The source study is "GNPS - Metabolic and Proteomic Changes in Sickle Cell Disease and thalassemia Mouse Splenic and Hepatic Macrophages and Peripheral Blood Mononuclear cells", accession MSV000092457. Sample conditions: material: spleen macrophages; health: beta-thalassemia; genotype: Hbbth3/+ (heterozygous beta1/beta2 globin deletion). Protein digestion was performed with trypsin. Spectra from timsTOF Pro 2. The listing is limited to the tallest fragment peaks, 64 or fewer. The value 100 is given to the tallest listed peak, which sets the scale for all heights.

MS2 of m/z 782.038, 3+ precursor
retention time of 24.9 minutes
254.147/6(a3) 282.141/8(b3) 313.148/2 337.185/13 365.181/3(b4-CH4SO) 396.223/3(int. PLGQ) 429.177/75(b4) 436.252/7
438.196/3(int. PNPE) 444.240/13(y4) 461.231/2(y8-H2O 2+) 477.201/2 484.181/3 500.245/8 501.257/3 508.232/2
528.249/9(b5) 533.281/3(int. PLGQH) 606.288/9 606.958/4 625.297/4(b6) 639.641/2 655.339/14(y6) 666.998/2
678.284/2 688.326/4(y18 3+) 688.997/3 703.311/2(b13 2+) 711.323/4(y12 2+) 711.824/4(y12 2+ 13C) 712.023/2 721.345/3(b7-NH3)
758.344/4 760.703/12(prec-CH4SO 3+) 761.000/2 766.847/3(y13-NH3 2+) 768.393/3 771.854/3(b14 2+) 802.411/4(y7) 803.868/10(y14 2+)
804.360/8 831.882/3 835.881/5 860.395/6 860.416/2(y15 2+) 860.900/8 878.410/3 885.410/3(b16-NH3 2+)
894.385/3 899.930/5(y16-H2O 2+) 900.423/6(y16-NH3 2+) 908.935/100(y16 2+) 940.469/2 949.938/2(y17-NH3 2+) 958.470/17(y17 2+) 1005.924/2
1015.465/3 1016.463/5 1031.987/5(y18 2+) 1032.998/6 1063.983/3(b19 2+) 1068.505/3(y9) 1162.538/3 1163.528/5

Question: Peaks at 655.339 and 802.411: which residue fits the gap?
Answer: Here the gap is 147.072, a match for phenylalanine (F) with its residue mass of 147.068.

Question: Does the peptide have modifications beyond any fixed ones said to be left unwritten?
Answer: Yes, this peptide carries cyclisation to pyroglutamate on the N-terminus and oxidation on M4.

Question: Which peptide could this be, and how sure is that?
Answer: (-17.03)-QAVM(+15.99)VPLGQHSEEHFPNPEAK
Posterior probability: 99%
Other contenders: none found